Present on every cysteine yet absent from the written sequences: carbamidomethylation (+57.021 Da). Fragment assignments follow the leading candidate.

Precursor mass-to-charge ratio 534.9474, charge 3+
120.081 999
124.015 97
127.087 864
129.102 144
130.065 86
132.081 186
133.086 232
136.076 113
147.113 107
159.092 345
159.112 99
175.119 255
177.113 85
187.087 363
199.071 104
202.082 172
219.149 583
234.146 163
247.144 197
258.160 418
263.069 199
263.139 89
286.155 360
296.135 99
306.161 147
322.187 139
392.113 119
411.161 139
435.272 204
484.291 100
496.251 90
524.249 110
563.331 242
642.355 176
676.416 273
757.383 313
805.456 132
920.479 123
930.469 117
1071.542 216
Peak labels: {"147.113": "y1 +K", "234.146": "y2 +S", "484.291": "y4 +HI", "642.355": "y6 +GT", "757.383": "y7 +D", "1071.542": "y10 +SNI", "286.155": "b2 +VW", "129.102": "y1-H2O", "258.160": "a2", "296.135": "internal-GTH", "411.161": "internal-DGTH", "120.081": "immonium F", "159.092": "immonium W"}
Possible sequences: {"VWFVSNIDGTHISK": 0.99}
Monoisotopic mass: 1601.8202 Da
Precursor error: +0.1 ppm
Share of listed intensity explained: 40%
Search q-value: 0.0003
Protein's organism: Canis lupus
Measured neutral mass: 1601.820 Da
Probably mixed in: M[Oxidation]DELQLFR/2 at m/z 534.26, with y1 175.119, b2 263.069, y2 322.187, b3 392.113, y3 435.272, y4 563.331, y5 676.416, y6 805.456, y7 920.479

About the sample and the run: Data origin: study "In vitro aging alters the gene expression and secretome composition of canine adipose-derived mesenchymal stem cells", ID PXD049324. The sample under study is from Canis lupus familiaris. Conditions of this sample: strain: adipose-derived mesenchymal stem cells; material: secretome (conditioned culture medium); health: healthy donor; medium: serum-free DMEM low glucose, 48 h; extract: TCA/deoxycholate protein precipitation, trypsin digest. The digestion used trypsin. The spectra were recorded on Q Exactive Plus.